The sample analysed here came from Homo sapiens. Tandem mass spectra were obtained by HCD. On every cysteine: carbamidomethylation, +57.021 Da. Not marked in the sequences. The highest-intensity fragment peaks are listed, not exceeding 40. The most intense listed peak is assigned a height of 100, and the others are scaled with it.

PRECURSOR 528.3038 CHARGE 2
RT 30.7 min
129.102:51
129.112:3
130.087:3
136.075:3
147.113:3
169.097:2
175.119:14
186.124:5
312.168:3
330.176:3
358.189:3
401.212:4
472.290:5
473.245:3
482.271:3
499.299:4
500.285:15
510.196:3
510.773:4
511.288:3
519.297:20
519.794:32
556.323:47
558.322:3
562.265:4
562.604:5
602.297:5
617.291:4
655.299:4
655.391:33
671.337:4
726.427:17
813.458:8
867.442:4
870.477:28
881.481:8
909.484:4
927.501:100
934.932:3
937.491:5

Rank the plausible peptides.
1. KGGSAVGGGPLR (99%)

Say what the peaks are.
b2-NH3 169.097; y1 175.119; b2 186.124; b4-H2O 312.168; b4 330.176; b5 401.212; a6 472.290; b6-H2O 482.271; y5 499.299; b6 500.285; precursor-H2O 2+ 519.297; precursor-NH3 2+ 519.794; y6 556.323; y7 655.391; b9 671.337; y8 726.427; y9 813.458; y10 870.477; b11 881.481; y11-H2O 909.484; y11 927.501

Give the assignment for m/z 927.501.
Peak m/z 927.501 -> y11: the last 11 residues (GGSAVGGGPLR), charge 1+.

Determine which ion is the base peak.
The ion at m/z 927.501 is y11, corresponding to the last 11 residues (GGSAVGGGPLR), charge 1+.

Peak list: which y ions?
y1, y5, y6, y7, y8, y9, y10 and y11.

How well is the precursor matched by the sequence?
m/z (calc) = 528.3014; error = +4.5 ppm.